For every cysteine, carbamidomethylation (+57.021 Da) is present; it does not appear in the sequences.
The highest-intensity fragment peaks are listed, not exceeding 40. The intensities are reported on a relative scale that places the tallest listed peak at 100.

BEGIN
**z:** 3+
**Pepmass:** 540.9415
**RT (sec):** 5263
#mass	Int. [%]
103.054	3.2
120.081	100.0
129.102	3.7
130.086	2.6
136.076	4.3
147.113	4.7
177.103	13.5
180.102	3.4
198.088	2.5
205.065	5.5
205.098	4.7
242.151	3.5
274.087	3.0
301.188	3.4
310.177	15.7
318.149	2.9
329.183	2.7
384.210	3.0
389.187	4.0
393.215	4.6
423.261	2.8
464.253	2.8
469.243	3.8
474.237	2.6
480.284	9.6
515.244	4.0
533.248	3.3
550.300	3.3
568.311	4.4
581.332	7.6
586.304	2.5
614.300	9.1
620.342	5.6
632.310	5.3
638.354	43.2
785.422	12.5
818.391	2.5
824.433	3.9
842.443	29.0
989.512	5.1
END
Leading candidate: GALM[Oxidation]GSVFGFGTGLYK
Probability: 99%
Modifications: oxidation on M4 | Error: +0.6 ppm | Bond coverage: 11 of 15 | Observed mass: 1619.803 Da
Annotation: 120.081 [imm F] | 638.354 [y6] | 842.443 [y8] | 310.177 [y2] | 177.103 [int. FG-CO] | 785.422 [y7] | 480.284 [y4] | 614.300 [b7-H2O] | 581.332 [y5] | 620.342 [y6-H2O] | 205.065 [int. M[Oxidation]G] | 632.310 [b7] | 989.512 [y9] | 205.098 [int. FG] | 147.113 [y1] | 393.215 [y7^2+] | 568.311 [b7-CH4SO] | 136.076 [imm Y] | 389.187 [b4] | 824.433 [y8-H2O] | 469.243 [b6-CH4SO] | 129.102 [y1-H2O] | 242.151 [b3] | 384.210 [y7-H2O^2+] | 318.149 [int. LM[Oxidation]G] | 423.261 [y3] | 329.183 [int. GTGL] | 130.086 [y1-NH3] | 818.391 [b9-H2O]

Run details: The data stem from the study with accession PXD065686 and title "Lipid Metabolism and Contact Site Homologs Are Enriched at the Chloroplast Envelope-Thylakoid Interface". Material from Lathyrus oleraceus was analysed. Pea chloroplasts were lysed, and membranes were separated on discontinuous then continuous sucrose gradients. Fractions were TCA-precipitated, gel-loaded and digested in-gel with trypsin. Peptides were run by nano-LC-MS/MS on a CSH C18 column with an Orbitrap Eclipse and searched with Mascot. Sample conditions: material: chloroplast membrane fraction; extract: sucrose gradient membrane fraction, in-gel tryptic digest. Peptides were produced with trypsin as the protease. For these measurements the instrument was Orbitrap Eclipse.